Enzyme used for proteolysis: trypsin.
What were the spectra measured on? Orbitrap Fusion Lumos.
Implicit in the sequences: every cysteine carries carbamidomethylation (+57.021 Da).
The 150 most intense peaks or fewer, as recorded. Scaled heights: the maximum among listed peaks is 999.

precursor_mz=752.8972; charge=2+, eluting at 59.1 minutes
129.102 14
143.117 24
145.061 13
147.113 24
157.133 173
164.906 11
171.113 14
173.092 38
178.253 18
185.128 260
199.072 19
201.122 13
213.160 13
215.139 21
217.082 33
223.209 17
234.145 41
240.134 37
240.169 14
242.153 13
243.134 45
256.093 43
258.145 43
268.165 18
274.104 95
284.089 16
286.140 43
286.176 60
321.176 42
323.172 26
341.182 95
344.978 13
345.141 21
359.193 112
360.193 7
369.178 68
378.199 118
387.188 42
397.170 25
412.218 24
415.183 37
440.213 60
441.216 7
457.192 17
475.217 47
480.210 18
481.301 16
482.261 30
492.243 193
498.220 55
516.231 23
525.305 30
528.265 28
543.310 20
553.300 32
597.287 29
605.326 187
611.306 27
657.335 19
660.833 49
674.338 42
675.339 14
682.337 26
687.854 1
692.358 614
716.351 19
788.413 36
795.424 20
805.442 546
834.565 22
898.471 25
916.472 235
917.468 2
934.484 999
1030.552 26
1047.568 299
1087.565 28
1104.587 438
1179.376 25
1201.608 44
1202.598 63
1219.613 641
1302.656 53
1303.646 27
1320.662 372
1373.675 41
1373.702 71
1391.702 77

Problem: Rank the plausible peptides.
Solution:
1. LATN[Deamidated]GIELSLNGSSK [99%]

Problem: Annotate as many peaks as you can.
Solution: 129.102 (y(1)-H2O); 143.117 (int GI-CO); 145.061 (int GS); 147.113 (y(1)); 157.133 (a(2)); 171.113 (int GI); 173.092 (int AT); 185.128 (b(2)); 199.072 (int TN[Deamidated]-H2O); 201.122 (int LS); 215.139 (int IE-CO); 217.082 (int TN[Deamidated]); 234.145 (y(2)); 243.134 (int IE); 256.093 (int TN[Deamidated]G-H2O); 268.165 (b(3)-H2O); 274.104 (int TN[Deamidated]G); 286.140 (int N[Deamidated]GI); 286.176 (b(3)); 321.176 (y(3)); 345.141 (int ATN[Deamidated]G); 378.199 (y(4)); 387.188 (int TN[Deamidated]GI); 415.183 (int N[Deamidated]GIE); 440.213 (b(5)-H2O); 441.216 (b(5)-H2O isotope); 475.217 (y(5)-NH3); 492.243 (y(5)); 553.300 (b(6)-H2O); 605.326 (y(6)); 660.833 (y(13)²⁺); 682.337 (b(7)-H2O); 692.358 (y(7)); 788.413 (y(8)-NH3); 795.424 (b(8)-H2O); 805.442 (y(8)); 916.472 (y(9)-H2O); 917.468 (y(9)-H2O isotope); 934.484 (y(9)); 1030.552 (y(10)-NH3); 1047.568 (y(10)); 1087.565 (y(11)-NH3); 1104.587 (y(11)); 1201.608 (y(12)-H2O); 1202.598 (y(12)-NH3); 1219.613 (y(12)); 1302.656 (y(13)-H2O); 1320.662 (y(13)); 1373.702 (y(14)-H2O); 1391.702 (y(14))

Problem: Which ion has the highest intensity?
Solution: m/z 934.484 = y(9); the last 9 residues (ELSLNGSSK), charge 1+.

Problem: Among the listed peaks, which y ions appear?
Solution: y1, y2, y3, y4, y5, y6, y7, y8, y9, y10, y11, y12, y13 and y14.

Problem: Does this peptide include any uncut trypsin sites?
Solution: Count: 0.

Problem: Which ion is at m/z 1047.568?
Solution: mz=1047.568; ion=y(10); description=the last 10 residues (IELSLNGSSK), charge 1+